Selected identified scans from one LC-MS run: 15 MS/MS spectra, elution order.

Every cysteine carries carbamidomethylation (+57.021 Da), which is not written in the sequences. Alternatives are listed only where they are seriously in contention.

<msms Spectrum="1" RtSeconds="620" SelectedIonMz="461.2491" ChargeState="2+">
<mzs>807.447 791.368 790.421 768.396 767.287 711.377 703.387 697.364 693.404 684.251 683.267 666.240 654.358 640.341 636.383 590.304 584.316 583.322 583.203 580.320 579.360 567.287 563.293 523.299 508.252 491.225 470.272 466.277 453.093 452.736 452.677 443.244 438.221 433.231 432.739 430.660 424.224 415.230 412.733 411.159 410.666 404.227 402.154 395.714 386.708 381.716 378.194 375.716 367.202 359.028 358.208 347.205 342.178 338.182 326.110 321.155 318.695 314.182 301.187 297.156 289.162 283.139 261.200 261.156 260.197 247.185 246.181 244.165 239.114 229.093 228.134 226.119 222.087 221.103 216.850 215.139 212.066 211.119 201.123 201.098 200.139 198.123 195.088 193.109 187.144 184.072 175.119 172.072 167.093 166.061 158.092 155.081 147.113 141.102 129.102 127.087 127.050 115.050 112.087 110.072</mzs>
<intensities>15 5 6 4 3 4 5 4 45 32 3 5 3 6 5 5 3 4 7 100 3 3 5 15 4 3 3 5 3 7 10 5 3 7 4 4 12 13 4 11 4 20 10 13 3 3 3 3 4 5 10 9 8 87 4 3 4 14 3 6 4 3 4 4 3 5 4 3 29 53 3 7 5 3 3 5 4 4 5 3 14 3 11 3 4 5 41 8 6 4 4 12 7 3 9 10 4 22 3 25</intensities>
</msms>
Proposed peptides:
* GGNLK[GG]YR | 0.99
Modifications: a diglycine remnant of ubiquitin on K5; Intensity explained: 54%; Bonds covered: 6 of 6
Ion assignments: y3 = 580.320, y2 = 338.182, b3 = 229.093, y4 = 693.404, y1 = 175.119, b2 = 115.050, y5^2+ = 404.227, y5 = 807.447, internal NL-CO = 200.139, a4 = 314.182, y5-NH3^2+ = 395.714, y6-NH3^2+ = 424.224, y4^2+ = 347.205, b4 = 342.178, internal GN = 172.072, precursor-NH3^2+ = 452.736, y5-NH3 = 790.421, y3-NH3 = 563.293, y1-NH3 = 158.092, b3-NH3 = 212.066, y6^2+ = 432.739, immonium R-NH3 = 112.087, y2-NH3 = 321.155, b5-NH3 = 567.287, internal NLK[GG] = 470.272, internal NL = 228.134, b5 = 584.316, a3 = 201.098

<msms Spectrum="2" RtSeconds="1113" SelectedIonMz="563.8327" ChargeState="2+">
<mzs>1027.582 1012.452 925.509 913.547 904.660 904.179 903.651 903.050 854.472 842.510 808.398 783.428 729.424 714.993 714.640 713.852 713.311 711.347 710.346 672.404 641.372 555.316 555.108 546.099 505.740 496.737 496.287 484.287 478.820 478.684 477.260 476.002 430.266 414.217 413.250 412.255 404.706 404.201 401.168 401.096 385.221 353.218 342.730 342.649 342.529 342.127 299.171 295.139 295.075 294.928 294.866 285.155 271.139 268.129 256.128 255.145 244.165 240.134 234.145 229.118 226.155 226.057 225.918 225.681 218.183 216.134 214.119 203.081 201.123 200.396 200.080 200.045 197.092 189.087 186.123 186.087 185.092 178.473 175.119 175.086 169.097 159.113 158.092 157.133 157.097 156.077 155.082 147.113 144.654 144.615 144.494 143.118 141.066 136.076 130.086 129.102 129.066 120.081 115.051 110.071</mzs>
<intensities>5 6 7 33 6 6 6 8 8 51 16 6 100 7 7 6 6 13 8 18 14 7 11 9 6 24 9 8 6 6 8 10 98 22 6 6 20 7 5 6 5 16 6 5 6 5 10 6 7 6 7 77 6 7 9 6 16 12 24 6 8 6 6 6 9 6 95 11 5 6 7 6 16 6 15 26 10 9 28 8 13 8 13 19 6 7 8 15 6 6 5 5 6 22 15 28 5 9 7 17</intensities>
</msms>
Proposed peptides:
* VNALGK[GG]PVSK | 0.99
Modifications: a diglycine remnant of ubiquitin on K6; Intensity explained: 51%; Bonds covered: 8 of 9
Ion assignments: y6 = 729.424, y4 = 430.266, b2 = 214.119, b3 = 285.155, y7 = 842.510, y8 = 913.547, y1-H2O = 129.102, internal NA = 186.087, y2 = 234.145, y5 = 672.404, b2-NH3 = 197.092, y1 = 147.113, a2 = 186.123, y1-NH3 = 130.086, internal NA-CO = 158.092, internal NAL = 299.171, internal GK[GG]PV = 496.287, internal ALGK[GG] = 484.287, b3-NH3 = 268.129, precursor-NH3^2+ = 555.316, internal LGK[GG] = 413.250, y4-H2O = 412.255, y2-H2O = 216.134, y9 = 1027.582

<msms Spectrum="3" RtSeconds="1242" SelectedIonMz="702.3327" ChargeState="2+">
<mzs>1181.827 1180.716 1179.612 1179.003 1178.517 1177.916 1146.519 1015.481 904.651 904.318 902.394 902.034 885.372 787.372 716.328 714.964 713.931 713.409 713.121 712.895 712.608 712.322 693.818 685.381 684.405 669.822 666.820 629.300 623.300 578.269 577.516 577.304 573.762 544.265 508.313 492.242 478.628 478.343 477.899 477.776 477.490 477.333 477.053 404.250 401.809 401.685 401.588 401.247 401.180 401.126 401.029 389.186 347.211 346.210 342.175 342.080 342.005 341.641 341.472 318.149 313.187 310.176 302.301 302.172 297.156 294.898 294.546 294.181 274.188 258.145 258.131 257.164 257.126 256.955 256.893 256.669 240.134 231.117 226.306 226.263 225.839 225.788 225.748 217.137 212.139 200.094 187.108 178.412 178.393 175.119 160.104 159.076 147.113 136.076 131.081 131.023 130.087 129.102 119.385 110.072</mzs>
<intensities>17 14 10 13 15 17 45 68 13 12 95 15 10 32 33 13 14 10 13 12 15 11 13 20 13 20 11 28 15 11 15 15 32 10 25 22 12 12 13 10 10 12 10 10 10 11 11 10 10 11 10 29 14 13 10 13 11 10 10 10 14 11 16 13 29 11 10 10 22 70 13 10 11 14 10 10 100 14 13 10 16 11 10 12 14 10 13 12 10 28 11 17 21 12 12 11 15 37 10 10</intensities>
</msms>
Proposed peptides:
* ASVMIDASHGNSSK | 0.99
Modifications: none; Intensity explained: 42%; Bonds covered: 10 of 13
Ion assignments: b3-H2O = 240.134, y9 = 902.394, b3 = 258.145, y10 = 1015.481, y11 = 1146.519, y1-H2O = 129.102, y7 = 716.328, y11^2+ = 573.762, y8 = 787.372, b4 = 389.186, y6 = 629.300, y5 = 492.242, y1 = 147.113, b2 = 159.076, y1-NH3 = 130.087, y12^2+ = 623.300, precursor-NH3^2+ = 693.818, a2 = 131.081, y13^2+ = 666.820, internal SVM = 318.149, y9-NH3 = 885.372, immonium H = 110.072

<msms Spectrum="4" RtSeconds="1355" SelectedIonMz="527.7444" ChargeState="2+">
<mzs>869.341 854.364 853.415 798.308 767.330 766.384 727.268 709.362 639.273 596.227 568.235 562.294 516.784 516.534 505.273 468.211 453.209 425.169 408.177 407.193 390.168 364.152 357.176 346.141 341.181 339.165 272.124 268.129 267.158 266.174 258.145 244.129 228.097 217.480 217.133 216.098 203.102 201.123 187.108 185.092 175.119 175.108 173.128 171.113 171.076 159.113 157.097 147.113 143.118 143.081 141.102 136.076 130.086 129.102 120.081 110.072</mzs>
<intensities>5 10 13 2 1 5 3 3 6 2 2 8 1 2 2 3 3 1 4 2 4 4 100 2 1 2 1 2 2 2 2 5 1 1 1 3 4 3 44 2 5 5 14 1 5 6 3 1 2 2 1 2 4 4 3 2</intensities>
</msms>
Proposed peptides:
* SISQADYDR | 0.90
Modifications: none; Intensity explained: 14%; Bonds covered: 6 of 8
Ion assignments: a2 = 173.128, y7 = 854.364, y5 = 639.273, y1 = 175.119, b2 = 201.123, y3 = 453.209, y4 = 568.235, immonium Y = 136.076, y6 = 767.330

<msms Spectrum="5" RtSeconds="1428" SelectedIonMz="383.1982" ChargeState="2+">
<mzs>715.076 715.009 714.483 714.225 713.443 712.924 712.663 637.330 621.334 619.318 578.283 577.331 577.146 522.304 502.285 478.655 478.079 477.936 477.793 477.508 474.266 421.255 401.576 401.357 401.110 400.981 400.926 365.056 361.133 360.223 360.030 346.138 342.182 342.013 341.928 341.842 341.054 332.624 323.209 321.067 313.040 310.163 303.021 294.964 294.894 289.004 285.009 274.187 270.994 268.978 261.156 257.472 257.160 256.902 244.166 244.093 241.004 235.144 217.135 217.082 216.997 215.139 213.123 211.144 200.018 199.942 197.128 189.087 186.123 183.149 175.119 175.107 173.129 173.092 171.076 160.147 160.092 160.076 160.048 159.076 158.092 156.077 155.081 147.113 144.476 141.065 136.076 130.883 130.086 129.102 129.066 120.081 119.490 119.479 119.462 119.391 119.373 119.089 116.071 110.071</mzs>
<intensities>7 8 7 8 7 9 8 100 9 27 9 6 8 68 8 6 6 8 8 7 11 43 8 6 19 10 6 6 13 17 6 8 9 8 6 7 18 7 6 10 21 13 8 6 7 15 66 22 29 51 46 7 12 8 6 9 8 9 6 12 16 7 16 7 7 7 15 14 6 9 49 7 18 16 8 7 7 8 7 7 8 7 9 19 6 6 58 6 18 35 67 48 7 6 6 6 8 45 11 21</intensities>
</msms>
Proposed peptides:
* GADTFVR | 0.99
Modifications: none; Intensity explained: 30%; Bonds covered: 5 of 6
Ion assignments: y5 = 637.330, y4 = 522.304, b2 = 129.066, y1 = 175.119, immonium F = 120.081, y3 = 421.255, y5-H2O = 619.318, y2 = 274.187, y5-H2O^2+ = 310.163, y2-NH3 = 257.160, b3 = 244.093, y1-NH3 = 158.092

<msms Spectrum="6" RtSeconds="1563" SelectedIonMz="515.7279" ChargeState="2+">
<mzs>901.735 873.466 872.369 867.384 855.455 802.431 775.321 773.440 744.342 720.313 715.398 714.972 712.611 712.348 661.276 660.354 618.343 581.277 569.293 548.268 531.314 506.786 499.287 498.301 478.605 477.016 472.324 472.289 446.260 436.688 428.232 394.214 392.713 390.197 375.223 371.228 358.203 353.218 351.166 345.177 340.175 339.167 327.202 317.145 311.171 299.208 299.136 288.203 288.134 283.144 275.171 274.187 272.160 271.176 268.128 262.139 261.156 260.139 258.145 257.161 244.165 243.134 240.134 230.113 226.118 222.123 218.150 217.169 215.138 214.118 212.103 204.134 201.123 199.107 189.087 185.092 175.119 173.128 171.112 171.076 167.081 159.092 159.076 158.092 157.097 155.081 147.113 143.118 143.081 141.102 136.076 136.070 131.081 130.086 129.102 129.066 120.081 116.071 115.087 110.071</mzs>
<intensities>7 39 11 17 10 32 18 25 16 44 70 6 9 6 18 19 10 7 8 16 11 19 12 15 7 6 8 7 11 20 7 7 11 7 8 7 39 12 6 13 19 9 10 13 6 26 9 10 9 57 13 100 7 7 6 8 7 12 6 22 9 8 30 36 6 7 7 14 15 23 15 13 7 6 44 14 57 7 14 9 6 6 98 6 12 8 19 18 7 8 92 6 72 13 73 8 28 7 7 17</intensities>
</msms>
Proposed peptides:
* YFGDGTDAGK | 0.99
Modifications: none; Intensity explained: 23%; Bonds covered: 7 of 9
Ion assignments: immonium Y = 136.076, y1-H2O = 129.102, a2 = 283.144, y8 = 720.313, immonium F = 120.081, y3-H2O = 257.161, y1 = 147.113, y9 = 867.384, y6 = 548.268, y1-NH3 = 130.086, y3 = 275.171, y2 = 204.134, y4 = 390.197, y3-NH3 = 258.145

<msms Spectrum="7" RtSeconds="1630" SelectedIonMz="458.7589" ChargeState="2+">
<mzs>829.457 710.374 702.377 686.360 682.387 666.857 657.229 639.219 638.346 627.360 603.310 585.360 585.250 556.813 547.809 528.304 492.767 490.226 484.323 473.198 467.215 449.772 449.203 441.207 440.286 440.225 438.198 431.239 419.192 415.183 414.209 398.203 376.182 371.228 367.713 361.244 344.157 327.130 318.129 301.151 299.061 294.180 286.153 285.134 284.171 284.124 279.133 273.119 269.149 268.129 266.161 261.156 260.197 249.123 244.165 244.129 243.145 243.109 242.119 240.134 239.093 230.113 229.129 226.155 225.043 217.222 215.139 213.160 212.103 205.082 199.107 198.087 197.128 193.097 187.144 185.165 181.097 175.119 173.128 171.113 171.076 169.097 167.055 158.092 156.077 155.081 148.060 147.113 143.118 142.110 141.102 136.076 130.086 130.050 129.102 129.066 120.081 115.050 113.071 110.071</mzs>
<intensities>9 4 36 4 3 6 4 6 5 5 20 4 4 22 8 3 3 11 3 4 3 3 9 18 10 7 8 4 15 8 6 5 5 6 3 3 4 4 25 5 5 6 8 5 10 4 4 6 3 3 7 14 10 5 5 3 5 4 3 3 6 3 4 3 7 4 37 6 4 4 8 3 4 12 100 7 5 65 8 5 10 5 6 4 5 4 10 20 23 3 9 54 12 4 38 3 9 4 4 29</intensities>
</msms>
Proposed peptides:
* TLVLNDNK | 0.99
Modifications: none; Intensity explained: 33%; Bonds covered: 6 of 7
Ion assignments: a2 = 187.144, y1-H2O = 129.102, b2 = 215.139, y6 = 702.377, y1 = 147.113, y5 = 603.310, y2 = 261.156, y1-NH3 = 130.086, y4 = 490.226, internal LVLN = 440.286, b6-H2O = 638.346, y2-H2O = 243.145, y3 = 376.182, y4-NH3 = 473.198, b2-H2O = 197.128, y2-NH3 = 244.129

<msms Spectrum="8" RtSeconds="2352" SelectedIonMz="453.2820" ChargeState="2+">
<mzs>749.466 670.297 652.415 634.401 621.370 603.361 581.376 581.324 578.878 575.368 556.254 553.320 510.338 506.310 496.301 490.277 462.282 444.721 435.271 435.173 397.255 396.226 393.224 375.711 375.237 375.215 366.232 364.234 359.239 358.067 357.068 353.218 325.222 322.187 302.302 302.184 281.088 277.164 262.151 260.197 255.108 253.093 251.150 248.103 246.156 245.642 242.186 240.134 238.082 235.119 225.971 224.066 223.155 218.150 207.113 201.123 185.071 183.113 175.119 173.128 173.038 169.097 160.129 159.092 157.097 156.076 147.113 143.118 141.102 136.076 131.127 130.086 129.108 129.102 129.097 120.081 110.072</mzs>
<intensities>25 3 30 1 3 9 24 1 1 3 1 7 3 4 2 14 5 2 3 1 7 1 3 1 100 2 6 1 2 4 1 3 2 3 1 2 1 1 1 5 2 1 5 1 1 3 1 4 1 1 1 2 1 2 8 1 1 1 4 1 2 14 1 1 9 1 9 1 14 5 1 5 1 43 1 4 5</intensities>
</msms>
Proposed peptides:
* GVPAALHLK | 0.99
Modifications: none; Intensity explained: 76%; Bonds covered: 7 of 8
Ion assignments: y7^2+ = 375.237, a2 = 129.102, y6 = 652.415, y7 = 749.466, y5 = 581.376, internal PA-CO = 141.102, internal PAALH = 490.277, internal PA = 169.097, y1 = 147.113, internal PAALHL = 603.361, b2 = 157.097, y3 = 397.255, immonium H = 110.072, y2 = 260.197, y1-NH3 = 130.086, internal LH = 251.150, internal PAA = 240.134, internal ALH = 322.187, internal AALH = 393.224, internal PAAL = 353.218, internal ALHL = 435.271, y4 = 510.338, y2-H2O = 242.186, internal LH-CO = 223.155, b5 = 396.226, internal LHL = 364.234

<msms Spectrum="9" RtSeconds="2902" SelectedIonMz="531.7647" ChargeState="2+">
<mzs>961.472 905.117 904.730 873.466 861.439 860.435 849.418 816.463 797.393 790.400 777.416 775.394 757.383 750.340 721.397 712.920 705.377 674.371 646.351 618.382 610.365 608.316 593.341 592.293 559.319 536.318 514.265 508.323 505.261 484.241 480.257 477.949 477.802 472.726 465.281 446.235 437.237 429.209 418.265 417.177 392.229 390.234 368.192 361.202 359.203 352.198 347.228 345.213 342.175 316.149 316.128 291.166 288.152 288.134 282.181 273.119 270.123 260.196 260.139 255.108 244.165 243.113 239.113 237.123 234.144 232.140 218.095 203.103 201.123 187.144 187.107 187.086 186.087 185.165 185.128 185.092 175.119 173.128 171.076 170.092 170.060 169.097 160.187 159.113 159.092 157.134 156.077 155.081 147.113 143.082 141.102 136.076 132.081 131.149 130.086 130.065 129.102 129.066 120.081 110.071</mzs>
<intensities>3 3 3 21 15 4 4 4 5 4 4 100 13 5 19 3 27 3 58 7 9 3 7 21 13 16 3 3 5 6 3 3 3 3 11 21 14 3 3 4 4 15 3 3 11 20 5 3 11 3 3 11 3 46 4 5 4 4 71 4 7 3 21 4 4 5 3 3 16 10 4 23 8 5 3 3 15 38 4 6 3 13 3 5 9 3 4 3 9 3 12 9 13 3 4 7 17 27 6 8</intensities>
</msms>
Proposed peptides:
* TWESLSPSR | 0.99
Modifications: none; Intensity explained: 37%; Bonds covered: 7 of 8
Ion assignments: y7 = 775.394, a2 = 260.139, y6 = 646.351, b2 = 288.134, y4 = 446.235, y1 = 175.119, y7-H2O = 757.383, y5 = 559.319, y3-NH3 = 342.175, y3 = 359.203, immonium W = 159.092, b3 = 417.177, b2-H2O = 270.123, y8 = 961.472, y4-NH3 = 429.209, y8-NH3^2+ = 472.726
Probably mixed in: THILAGQPAISDVGSK (3+), giving y1 = 147.113, y2 = 234.144, b2 = 239.113, y3 = 291.166, b3 = 352.198, y4 = 390.234, b4 = 465.281, y5 = 505.261, b5 = 536.318, y6 = 592.293, b6 = 593.341, y7 = 705.377, b7 = 721.397, y9 = 873.466

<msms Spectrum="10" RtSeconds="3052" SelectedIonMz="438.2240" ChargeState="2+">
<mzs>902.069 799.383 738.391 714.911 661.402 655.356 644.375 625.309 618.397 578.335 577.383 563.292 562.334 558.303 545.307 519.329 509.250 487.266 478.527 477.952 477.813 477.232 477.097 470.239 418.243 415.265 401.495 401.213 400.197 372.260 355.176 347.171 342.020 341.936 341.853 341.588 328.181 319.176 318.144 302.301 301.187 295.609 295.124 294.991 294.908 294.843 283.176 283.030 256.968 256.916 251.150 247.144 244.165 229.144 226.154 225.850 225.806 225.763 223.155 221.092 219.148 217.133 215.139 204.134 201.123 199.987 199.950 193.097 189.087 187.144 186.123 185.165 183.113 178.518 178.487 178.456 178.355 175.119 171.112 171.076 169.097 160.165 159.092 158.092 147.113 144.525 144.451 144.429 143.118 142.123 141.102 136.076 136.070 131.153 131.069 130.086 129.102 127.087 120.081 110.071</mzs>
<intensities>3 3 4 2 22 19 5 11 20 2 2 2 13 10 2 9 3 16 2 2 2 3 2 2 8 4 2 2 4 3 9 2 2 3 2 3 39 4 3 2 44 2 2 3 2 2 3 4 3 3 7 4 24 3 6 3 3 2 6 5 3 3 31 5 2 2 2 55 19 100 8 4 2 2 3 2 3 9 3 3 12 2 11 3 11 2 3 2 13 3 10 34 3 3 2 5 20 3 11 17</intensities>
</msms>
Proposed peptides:
* GYPAWPGK | 0.99
Modifications: none; Intensity explained: 37%; Bonds covered: 6 of 7
Ion assignments: a2 = 193.097, y3 = 301.187, y6^2+ = 328.181, immonium Y = 136.076, y1-H2O = 129.102, y6 = 655.356, y4 = 487.266, immonium W = 159.092, y1 = 147.113, y5 = 558.303, internal PAW = 355.176, y2-H2O = 186.123, y1-NH3 = 130.086, y2 = 204.134, b2 = 221.092, y3-H2O = 283.176, internal PAWPG = 509.250, b3 = 318.144, y4-NH3 = 470.239

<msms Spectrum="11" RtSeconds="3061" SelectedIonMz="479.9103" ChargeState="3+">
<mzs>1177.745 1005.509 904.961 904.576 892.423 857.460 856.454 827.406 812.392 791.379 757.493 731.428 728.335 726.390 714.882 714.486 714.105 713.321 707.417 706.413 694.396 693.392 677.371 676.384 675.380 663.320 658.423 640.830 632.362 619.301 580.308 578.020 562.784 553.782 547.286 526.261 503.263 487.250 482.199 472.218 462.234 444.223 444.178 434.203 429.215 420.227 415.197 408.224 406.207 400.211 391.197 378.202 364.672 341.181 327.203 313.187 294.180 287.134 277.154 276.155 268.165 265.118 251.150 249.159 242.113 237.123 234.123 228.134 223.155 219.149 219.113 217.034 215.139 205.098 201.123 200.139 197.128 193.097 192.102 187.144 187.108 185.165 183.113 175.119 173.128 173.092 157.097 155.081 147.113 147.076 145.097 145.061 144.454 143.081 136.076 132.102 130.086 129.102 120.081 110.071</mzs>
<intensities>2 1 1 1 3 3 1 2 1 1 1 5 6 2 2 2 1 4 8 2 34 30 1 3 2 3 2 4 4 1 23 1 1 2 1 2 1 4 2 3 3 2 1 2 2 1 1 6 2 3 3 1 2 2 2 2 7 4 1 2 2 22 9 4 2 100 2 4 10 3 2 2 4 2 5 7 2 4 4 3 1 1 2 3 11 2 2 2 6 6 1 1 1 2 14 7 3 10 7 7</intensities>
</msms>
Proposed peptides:
* LSMTLTQHYTSR | 0.90
Modifications: none; Intensity explained: 12%; Bonds covered: 8 of 11
Ion assignments: immonium Y = 136.076, a2 = 173.128, immonium H = 110.071, b2 = 201.123, y5 = 663.320, y7 = 892.423, y1 = 175.119, b2-H2O = 183.113, y4 = 526.261, y9^2+ = 553.782, b4-H2O = 415.197, y10^2+ = 619.301, y8^2+ = 503.263, y6 = 791.379, y8 = 1005.509

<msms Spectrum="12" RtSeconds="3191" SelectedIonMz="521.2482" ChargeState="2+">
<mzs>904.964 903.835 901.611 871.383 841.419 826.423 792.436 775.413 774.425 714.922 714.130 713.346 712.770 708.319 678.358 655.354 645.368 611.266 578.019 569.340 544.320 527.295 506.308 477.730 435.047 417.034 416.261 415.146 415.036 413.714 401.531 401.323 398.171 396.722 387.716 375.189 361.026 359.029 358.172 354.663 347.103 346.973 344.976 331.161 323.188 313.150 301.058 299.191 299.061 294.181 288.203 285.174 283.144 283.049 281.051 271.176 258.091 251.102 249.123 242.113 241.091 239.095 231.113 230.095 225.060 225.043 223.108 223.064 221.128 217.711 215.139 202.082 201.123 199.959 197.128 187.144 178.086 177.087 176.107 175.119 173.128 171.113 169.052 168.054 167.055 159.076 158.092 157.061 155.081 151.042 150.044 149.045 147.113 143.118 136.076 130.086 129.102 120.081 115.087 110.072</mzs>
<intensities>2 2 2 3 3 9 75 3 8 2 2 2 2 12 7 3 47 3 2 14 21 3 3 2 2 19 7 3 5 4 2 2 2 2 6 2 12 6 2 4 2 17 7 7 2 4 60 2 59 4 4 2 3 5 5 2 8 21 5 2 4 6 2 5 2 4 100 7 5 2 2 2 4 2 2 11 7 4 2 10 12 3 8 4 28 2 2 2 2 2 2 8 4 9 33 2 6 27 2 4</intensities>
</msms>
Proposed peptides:
* GIYPSDDFK | 0.90
Modifications: none; Intensity explained: 13%; Bonds covered: 5 of 8
Ion assignments: immonium Y = 136.076, immonium F = 120.081, y6 = 708.319, a2 = 143.118, y1-H2O = 129.102, y6^2+ = 354.663, y1 = 147.113, y2 = 294.181, b2 = 171.113, y5 = 611.266, y7 = 871.383, y1-NH3 = 130.086
Probably mixed in: SYFTQQLR (2+), giving y1 = 175.119, b2 = 251.102, y2 = 288.203, b3 = 398.171, y3 = 416.261, y4 = 544.320, y5 = 645.368, y6 = 792.436

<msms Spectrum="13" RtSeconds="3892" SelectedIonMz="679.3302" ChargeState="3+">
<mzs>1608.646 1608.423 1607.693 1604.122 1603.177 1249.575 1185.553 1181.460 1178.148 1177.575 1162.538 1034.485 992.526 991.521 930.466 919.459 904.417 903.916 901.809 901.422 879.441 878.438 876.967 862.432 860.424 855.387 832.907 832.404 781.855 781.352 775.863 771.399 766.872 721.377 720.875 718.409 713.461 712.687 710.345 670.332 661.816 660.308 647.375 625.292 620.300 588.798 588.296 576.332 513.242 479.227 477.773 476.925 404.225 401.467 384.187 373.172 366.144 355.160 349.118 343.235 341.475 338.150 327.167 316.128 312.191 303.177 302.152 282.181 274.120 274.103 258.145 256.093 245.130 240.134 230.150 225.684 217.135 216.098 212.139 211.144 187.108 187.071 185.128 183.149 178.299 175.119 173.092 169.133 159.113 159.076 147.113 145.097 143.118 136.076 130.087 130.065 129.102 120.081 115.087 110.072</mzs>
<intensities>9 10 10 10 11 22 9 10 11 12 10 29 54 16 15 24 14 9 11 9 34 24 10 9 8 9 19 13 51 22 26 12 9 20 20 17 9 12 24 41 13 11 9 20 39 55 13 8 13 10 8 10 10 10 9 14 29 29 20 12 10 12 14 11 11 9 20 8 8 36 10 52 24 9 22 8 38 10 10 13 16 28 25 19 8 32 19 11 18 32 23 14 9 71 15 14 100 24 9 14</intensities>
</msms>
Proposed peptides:
* DASVLMGLSQDGK[GG]SETQR | 0.99
Modifications: a diglycine remnant of ubiquitin on K13; Intensity explained: 28%; Bonds covered: 14 of 17
Ion assignments: b3-H2O = 256.093, y5 = 620.300, b3 = 274.103, y1 = 175.119, a2 = 159.076, b4-H2O = 355.160, y8 = 1034.485, b2 = 187.071, y13^2+ = 775.863, y12^2+ = 710.345, y7 = 919.459, y10 = 1249.575, internal LMG = 302.152, y10^2+ = 625.292, y14^2+ M+1 = 832.907, b4 = 373.172, y15^3+ = 588.296, y14^2+ = 832.404, internal ASV = 258.145, y9 = 1162.538, y3 = 404.225, y6 = 862.432, internal ASV-H2O = 240.134, y2 = 303.177

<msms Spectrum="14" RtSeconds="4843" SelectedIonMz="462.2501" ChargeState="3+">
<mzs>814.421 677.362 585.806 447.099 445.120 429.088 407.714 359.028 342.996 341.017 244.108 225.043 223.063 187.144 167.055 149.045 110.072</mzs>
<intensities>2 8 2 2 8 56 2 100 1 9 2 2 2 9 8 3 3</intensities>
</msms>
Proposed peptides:
* TLGWLHPEIYR | 0.90
Modifications: none; Intensity explained: 12%; Bonds covered: 3 of 10
Ion assignments: a2 = 187.144, y5 = 677.362, immonium H = 110.072, y9^2+ = 585.806, y6^2+ = 407.714, y6 = 814.421

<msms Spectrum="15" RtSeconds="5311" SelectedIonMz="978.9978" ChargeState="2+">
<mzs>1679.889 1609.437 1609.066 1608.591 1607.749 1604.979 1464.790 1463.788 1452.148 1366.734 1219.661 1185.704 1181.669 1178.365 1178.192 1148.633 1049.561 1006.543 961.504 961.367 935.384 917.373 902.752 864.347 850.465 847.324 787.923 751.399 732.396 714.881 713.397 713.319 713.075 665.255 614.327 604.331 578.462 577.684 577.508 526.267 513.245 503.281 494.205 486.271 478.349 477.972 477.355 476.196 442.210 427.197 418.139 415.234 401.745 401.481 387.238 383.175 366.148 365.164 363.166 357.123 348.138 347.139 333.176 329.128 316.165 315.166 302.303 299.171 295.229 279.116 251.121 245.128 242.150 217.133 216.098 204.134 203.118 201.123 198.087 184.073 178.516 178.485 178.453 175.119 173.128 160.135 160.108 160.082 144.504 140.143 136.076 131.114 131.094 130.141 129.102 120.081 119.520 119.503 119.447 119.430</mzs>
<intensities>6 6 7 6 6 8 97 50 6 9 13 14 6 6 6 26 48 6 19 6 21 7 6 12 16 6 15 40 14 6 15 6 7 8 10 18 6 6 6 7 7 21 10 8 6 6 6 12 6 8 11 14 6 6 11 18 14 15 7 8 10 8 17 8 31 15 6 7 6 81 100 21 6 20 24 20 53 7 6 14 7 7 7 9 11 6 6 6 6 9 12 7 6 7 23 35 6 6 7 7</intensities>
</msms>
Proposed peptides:
* FMSQPFAVAQVFTGIEGK | 0.99
Modifications: none; Intensity explained: 54%; Bonds covered: 13 of 17
Ion assignments: a2 = 251.121, b2 = 279.116, y14 = 1463.788, y10 = 1049.561, y7 = 751.399, immonium F = 120.081, internal PFA = 316.165, y11 = 1148.633, internal SQ = 216.098, y1-H2O = 129.102, y5 = 503.281, internal PF = 245.128, internal PF-CO = 217.133, y2 = 204.134, y9-NH3 = 961.504, y6 = 604.331, y3 = 333.176, y8 = 850.465, y3-H2O = 315.166, internal PFAV = 415.234, b3 = 366.148, y14^2+ = 732.396, y12 = 1219.661, b4-H2O = 476.196, internal PFAVAQ = 614.327, b3-H2O = 348.138, b4 = 494.205, y13 = 1366.734, internal MSQ = 347.139, internal PFAVA = 486.271, internal MSQ-H2O = 329.128, internal VAQ = 299.171, internal AVA = 242.150, internal SQ-H2O = 198.087

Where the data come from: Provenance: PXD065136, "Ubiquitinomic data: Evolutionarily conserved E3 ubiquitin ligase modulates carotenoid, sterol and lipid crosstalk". The sample analysed here came from Phaffia rhodozyma. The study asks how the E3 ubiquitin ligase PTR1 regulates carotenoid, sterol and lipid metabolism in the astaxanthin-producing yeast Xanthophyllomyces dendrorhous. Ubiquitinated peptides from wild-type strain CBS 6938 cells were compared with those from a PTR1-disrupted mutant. The sample: strain: CBS 6938; material: cells; time: 12 h culture; extract: K-ε-GG ubiquitin remnant peptide enrichment. Digestion was done with trypsin. Peptides were fragmented with HCD and the spectra were recorded on Q Exactive HF-X.